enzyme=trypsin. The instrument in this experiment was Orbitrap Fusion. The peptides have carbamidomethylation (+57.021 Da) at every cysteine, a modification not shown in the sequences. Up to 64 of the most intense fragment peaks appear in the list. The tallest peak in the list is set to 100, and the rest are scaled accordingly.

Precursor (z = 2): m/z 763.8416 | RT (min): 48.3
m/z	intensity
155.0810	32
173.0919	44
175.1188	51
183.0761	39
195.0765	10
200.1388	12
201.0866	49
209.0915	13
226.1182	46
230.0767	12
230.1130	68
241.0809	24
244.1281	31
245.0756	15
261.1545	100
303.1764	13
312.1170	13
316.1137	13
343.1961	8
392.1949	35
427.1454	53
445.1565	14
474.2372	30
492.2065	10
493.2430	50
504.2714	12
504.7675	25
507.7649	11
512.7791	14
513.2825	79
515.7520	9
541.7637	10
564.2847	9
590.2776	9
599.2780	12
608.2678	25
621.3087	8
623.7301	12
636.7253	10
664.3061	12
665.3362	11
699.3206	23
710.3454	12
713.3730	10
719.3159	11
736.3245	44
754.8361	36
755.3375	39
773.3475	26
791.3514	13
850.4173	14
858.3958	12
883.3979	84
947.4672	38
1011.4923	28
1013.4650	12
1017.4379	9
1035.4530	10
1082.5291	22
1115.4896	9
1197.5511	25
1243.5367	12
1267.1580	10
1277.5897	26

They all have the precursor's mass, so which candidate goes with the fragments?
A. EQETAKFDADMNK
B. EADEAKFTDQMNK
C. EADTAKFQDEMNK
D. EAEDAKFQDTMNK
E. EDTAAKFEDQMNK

It's D: EAEDAKFQDTMNK.

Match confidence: very strong
Marked peaks:
173.09 a(2)
183.08 b(2)-H2O
200.14 internal AK
201.09 b(2)
244.13 y(2)-NH3
245.08 internal ED
261.15 y(2)
312.12 b(3)-H2O
316.11 internal AED
392.19 y(3)
427.15 b(4)-H2O
445.16 b(4)
492.21 internal FQDT
493.24 y(4)
541.76 y(9)²⁺
590.28 y(10)-H2O²⁺
599.28 y(10)²⁺
608.27 y(5)
699.32 y(12)²⁺
736.32 y(6)
754.84 p-H2O²⁺
755.34 p-NH3²⁺
773.35 b(7)-H2O
791.35 b(7)
883.40 y(7)
1011.49 y(8)
1082.53 y(9)
1197.55 y(10)